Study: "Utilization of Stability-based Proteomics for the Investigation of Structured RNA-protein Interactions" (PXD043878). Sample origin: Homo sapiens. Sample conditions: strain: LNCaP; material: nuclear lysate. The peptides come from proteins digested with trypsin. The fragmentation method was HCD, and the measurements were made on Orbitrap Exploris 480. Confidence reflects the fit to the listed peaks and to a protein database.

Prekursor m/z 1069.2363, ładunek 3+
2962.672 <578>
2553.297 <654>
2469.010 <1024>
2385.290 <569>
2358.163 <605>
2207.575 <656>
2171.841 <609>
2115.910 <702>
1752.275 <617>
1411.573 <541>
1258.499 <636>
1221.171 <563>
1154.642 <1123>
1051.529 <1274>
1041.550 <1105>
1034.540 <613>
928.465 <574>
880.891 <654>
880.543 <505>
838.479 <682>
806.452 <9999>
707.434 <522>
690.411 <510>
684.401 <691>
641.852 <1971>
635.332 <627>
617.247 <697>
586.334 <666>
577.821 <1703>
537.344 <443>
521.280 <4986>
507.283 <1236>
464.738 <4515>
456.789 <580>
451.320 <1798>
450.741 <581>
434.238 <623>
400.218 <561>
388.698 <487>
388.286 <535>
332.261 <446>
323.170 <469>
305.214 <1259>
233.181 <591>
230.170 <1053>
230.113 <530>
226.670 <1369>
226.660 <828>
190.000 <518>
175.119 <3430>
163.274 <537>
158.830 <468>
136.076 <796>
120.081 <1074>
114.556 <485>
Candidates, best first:
#1 (tmtpro)-LHEDELLQLVTQADVETEMQQK(tmtpro) 90%
Modified residues: a TMTpro tag on the N-terminus and a TMTpro tag on K22; Chemical formula: C126[13C]14H231N31[15N]4O47S; Calculated monoisotopic mass: 3204.6833 Da; Precursor error: +1.2 ppm; Share of listed intensity explained: 38%; Cleavages seen: 9 of 21; From protein: Golgin subfamily B member 1 (GOLGB1, Q14789)
Assignments: 305.214 (whole tag) | 400.218 (b_4²⁺) | 451.320 (y_1) | 464.738 (b_5²⁺) | 521.280 (b_6²⁺) | 537.344 (b_2-H2O) | 577.821 (b_7²⁺) | 641.852 (b_8²⁺) | 684.401 (b_3) | 690.411 (y_3-NH3) | 707.434 (y_3) | 838.479 (y_4) | 928.465 (b_5) | 1041.550 (b_6) | 1051.529 (y_6-NH3) | 1154.642 (b_7)